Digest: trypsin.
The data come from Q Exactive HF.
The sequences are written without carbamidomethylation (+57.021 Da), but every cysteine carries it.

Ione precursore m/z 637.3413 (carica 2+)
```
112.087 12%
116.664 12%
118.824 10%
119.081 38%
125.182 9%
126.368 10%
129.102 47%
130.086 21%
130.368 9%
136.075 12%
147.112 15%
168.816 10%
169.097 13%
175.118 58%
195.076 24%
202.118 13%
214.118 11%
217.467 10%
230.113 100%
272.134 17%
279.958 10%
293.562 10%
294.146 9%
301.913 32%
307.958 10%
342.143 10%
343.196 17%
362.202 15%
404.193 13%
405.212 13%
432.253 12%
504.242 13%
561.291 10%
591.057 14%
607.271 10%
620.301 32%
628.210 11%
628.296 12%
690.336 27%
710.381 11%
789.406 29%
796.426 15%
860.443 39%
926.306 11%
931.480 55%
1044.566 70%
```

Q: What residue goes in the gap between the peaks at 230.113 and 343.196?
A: The observed gap, 113.083, agrees with the residue mass of leucine or isoleucine (L/I), 113.084.

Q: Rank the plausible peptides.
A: TQLAAVEEEKR
ID confidence: secure, 99%

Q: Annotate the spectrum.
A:
- Imm-R-17, 112.087
- y1, 175.118
- a2, 202.118
- b2, 230.113
- b3, 343.196
- y3, 432.253
- y4, 561.291
- y5, 690.336
- y6, 789.406
- y7, 860.443
- y8, 931.480
- y9, 1044.566

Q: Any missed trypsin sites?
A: Missed sites: 1, after K10.

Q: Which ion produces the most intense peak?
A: The peak at m/z 230.113 is the ion b2, which here means the first 2 residues (TQ), charge 1+.

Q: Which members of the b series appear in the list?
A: b2 and b3.

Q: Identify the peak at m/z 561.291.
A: The peak at m/z 561.291 is y4: the last 4 residues (EEKR), charge 1+.